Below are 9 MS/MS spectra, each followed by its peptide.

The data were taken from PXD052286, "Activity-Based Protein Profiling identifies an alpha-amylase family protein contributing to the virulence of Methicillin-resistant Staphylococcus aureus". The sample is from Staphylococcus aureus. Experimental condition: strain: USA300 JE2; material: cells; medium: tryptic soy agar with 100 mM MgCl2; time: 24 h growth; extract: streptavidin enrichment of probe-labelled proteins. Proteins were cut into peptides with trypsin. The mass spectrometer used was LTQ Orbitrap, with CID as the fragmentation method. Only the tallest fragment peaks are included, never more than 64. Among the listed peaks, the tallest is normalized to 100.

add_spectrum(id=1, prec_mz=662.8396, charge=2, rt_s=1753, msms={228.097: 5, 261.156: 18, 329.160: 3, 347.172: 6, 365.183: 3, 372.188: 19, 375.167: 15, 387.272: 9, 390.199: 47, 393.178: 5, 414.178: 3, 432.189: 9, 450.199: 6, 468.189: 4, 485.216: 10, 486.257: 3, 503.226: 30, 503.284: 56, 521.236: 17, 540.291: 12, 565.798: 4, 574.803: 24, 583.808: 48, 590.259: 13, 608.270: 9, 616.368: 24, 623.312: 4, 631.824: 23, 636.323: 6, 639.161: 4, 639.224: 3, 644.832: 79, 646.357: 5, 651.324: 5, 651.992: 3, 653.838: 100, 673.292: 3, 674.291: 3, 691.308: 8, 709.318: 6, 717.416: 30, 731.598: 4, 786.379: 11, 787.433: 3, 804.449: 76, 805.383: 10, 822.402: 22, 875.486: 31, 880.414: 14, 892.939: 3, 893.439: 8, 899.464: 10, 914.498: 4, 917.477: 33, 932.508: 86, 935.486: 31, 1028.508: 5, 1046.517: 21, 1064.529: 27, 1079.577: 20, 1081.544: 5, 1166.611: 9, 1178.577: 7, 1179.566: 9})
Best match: GTSFGASTLLENK, probability 99%
Backbone bonds with an ion: 11 of 12
Marked peaks:
  228.10 b3-H2O
  261.16 y2
  365.18 a4
  372.19 y3-H2O
  375.17 b4-H2O
  390.20 y3
  393.18 b4
  432.19 b5-H2O
  450.20 b5
  486.26 y4-NH3
  503.23 b6-H2O
  503.28 y4
  521.24 b6
  540.29 y10^2+
  574.80 y11-H2O^2+
  583.81 y11^2+
  590.26 b7-H2O
  608.27 b7
  616.37 y5
  653.84 prec-H2O^2+
  691.31 b8-H2O
  709.32 b8
  717.42 y6
  804.45 y7
  822.40 b9
  875.49 y8
  914.50 y9-H2O
  917.48 b10-H2O
  932.51 y9
  935.49 b10
  1046.52 b11-H2O
  1064.53 b11
  1079.58 y10
  1166.61 y11
  1178.58 b12

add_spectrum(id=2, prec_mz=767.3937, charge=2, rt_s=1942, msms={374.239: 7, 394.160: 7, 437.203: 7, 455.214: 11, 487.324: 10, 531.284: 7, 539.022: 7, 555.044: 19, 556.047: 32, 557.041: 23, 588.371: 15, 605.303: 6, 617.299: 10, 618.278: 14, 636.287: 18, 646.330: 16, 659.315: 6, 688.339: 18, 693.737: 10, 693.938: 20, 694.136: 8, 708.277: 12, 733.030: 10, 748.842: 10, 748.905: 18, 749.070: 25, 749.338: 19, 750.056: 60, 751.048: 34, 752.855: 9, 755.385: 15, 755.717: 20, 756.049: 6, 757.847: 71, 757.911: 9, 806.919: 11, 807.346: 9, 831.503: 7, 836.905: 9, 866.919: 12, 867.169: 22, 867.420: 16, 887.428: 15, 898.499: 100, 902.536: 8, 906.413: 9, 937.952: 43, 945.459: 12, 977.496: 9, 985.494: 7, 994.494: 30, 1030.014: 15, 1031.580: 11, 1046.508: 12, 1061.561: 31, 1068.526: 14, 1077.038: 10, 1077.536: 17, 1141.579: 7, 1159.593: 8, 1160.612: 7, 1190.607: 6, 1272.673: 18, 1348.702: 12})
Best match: EITEYPANLDQLK, probability 90%
Backbone bonds with an ion: 4 of 12
Marked peaks:
  455.21 b4-H2O
  531.28 y9^2+
  618.28 b5-H2O
  636.29 b5
  646.33 y11^2+
  898.50 y8
  1061.56 y9
  1190.61 y10

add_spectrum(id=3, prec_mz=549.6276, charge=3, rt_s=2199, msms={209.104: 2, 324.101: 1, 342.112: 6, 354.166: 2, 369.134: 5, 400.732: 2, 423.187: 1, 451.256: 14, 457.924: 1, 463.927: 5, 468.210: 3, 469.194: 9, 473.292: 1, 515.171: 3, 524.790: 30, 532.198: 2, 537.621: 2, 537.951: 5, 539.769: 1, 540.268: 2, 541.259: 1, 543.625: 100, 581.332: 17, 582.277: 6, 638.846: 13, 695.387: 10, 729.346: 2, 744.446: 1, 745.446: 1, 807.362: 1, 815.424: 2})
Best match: QELDLFTC(+57.02)LRPVR, probability 99%
Backbone bonds with an ion: 6 of 12
Marked peaks:
  354.17 b3-NH3
  400.73 y6^2+
  451.26 y7^2+
  463.93 y11^3+
  468.21 b4-H2O
  469.19 b4-NH3
  524.79 y8^2+
  543.63 prec-H2O^3+
  581.33 y9^2+
  582.28 b5-NH3
  638.85 y10^2+
  695.39 y11^2+
  729.35 b6-NH3

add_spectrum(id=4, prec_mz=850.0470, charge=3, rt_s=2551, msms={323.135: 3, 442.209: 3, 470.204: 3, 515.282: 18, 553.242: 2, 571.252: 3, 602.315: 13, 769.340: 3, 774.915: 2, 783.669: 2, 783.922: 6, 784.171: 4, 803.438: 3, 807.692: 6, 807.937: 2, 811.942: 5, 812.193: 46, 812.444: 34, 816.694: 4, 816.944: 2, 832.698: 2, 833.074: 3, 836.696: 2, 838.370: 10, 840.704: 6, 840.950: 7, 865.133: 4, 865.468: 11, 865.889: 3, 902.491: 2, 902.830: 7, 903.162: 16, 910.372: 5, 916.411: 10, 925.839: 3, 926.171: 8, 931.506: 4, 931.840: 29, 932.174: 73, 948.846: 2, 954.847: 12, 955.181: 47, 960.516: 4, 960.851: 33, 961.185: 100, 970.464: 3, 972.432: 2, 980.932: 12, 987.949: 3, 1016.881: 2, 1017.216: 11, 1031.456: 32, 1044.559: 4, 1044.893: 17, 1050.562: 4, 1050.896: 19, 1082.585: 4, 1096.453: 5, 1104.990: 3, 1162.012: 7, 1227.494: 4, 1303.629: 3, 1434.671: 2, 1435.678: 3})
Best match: QPNFTETGIFSVMWSEHC(+57.02)SYK, probability 90%
Backbone bonds with an ion: 9 of 20
Marked peaks:
  323.14 b3-NH3
  470.20 b4-NH3
  571.25 b5-NH3
  865.89 y14^2+
  910.37 y7
  916.41 y15^2+
  970.46 b9-H2O
  980.93 y16^2+
  1031.46 y17^2+
  1096.45 y8
  1104.99 y18^2+
  1162.01 y19^2+
  1227.49 y9
  1303.63 b12-H2O
  1434.67 b13-H2O
  1435.68 b13-H2O isotope

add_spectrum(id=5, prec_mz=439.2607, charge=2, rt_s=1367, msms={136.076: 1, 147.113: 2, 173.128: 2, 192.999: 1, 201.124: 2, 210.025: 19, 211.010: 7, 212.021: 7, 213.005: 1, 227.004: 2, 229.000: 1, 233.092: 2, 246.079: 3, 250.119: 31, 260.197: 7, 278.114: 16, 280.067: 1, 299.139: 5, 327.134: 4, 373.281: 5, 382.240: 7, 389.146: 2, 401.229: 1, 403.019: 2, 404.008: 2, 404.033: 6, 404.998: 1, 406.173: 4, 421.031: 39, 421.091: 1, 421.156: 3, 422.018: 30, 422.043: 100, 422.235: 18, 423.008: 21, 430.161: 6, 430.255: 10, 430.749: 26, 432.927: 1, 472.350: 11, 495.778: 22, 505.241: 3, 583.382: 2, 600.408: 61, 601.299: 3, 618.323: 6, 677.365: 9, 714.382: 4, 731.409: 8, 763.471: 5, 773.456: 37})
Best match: NYQVILK, probability 98%
Backbone bonds with an ion: 6 of 6
Marked peaks:
  136.08 immonium Y
  147.11 y1
  250.12 a2
  260.20 y2
  278.11 b2
  373.28 y3
  382.24 y6^2+
  389.15 b3-NH3
  406.17 b3
  430.26 prec-H2O^2+
  430.75 prec-NH3^2+
  472.35 y4
  505.24 b4
  583.38 y5-NH3
  600.41 y5
  601.30 b5-NH3
  618.32 b5
  714.38 b6-NH3
  731.41 b6
  763.47 y6

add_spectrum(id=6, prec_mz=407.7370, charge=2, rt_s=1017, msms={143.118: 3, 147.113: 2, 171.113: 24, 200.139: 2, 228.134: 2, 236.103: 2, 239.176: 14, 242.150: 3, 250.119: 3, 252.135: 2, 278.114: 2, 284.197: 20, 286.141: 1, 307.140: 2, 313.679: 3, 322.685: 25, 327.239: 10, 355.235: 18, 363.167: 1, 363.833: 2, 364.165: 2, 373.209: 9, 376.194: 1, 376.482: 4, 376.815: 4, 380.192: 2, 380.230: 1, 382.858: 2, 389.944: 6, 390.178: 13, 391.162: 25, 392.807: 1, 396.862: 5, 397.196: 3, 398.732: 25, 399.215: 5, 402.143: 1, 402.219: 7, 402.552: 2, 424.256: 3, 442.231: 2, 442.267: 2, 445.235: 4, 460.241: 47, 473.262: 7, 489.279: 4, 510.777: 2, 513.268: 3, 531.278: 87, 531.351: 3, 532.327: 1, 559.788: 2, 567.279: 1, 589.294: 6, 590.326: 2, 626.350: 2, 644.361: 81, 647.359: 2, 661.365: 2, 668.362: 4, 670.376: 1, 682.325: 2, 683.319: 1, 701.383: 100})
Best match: IGLASPEK, probability 99%
Backbone bonds with an ion: 6 of 7
Marked peaks:
  143.12 a2
  147.11 y1
  171.11 b2
  242.15 int GLA
  284.20 b3
  313.68 y6-H2O^2+
  322.69 y6^2+
  327.24 a4
  355.24 b4
  373.21 y3
  398.73 prec-H2O^2+
  424.26 b5-H2O
  442.23 y4-H2O
  442.27 b5
  460.24 y4
  513.27 y5-H2O
  531.28 y5
  626.35 y6-H2O
  644.36 y6
  668.36 b7
  701.38 y7

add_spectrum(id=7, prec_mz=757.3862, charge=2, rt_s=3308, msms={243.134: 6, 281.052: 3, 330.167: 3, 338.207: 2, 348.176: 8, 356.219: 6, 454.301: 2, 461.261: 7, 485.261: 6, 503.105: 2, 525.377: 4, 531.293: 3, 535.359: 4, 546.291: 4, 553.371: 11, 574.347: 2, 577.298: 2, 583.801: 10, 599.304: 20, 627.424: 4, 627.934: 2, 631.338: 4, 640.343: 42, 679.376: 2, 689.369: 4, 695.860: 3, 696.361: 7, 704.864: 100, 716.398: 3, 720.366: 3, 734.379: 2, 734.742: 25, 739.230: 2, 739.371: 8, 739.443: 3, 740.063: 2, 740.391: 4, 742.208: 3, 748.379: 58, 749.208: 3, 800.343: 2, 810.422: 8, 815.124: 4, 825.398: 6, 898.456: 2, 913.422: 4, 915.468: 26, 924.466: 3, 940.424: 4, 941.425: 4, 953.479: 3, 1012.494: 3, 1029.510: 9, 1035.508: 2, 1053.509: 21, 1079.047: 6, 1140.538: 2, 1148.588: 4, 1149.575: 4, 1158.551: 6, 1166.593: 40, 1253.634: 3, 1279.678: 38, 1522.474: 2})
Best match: ELIENPEDLLLES, probability 99%
Backbone bonds with an ion: 10 of 12
Marked peaks:
  243.13 b2
  330.17 y3-H2O
  338.21 b3-H2O
  348.18 y3
  356.22 b3
  461.26 y4
  485.26 b4
  574.35 y5
  599.30 b5
  689.37 y6
  696.36 b6
  748.38 prec-H2O^2+
  825.40 b7
  915.47 y8
  940.42 b8
  941.43 b8 isotope
  1029.51 y9
  1035.51 b9-H2O
  1053.51 b9
  1140.54 y10-H2O
  1148.59 b10-H2O
  1149.58 b10-NH3
  1158.55 y10
  1166.59 b10
  1253.63 y11-H2O
  1279.68 b11

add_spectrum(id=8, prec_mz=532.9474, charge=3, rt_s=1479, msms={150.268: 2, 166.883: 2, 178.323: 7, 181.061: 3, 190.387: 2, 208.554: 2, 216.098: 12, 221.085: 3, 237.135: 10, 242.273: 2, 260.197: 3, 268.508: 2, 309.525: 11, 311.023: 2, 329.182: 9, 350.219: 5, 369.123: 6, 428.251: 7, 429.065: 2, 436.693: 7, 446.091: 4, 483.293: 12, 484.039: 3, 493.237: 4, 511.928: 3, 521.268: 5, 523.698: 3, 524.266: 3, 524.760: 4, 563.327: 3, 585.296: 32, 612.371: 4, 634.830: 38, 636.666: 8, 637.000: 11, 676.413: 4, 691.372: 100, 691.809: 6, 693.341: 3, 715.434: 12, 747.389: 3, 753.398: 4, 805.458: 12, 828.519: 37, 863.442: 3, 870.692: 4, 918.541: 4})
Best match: SQLVIAIGC(+57.02)TGGQHR, probability 90%
Backbone bonds with an ion: 5 of 14
Marked peaks:
  216.10 b2
  329.18 b3
  428.25 b4
  436.69 y8^2+
  493.24 y9^2+
  585.30 y11^2+
  612.37 b6
  634.83 y12^2+
  691.37 y13^2+

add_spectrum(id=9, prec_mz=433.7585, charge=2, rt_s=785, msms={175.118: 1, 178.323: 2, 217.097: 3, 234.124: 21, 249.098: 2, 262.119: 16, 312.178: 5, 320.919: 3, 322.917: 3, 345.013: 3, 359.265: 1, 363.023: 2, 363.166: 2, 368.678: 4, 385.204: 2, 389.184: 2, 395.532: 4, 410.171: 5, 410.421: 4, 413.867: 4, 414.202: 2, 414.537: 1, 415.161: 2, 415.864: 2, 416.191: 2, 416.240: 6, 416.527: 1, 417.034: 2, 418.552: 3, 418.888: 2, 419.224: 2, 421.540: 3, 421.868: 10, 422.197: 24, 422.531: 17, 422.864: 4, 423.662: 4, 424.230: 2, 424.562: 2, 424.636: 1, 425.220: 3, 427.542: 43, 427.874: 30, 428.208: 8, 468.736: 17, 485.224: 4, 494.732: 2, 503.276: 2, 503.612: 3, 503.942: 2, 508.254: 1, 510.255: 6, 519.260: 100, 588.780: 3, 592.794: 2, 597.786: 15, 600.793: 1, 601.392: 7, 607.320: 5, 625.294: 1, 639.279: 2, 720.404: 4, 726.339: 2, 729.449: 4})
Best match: HQIEVIK, probability 90%
Backbone bonds with an ion: 5 of 6
Marked peaks:
  249.10 b2-NH3
  359.27 y3
  508.25 b4
  601.39 y5
  607.32 b5
  720.40 b6
  729.45 y6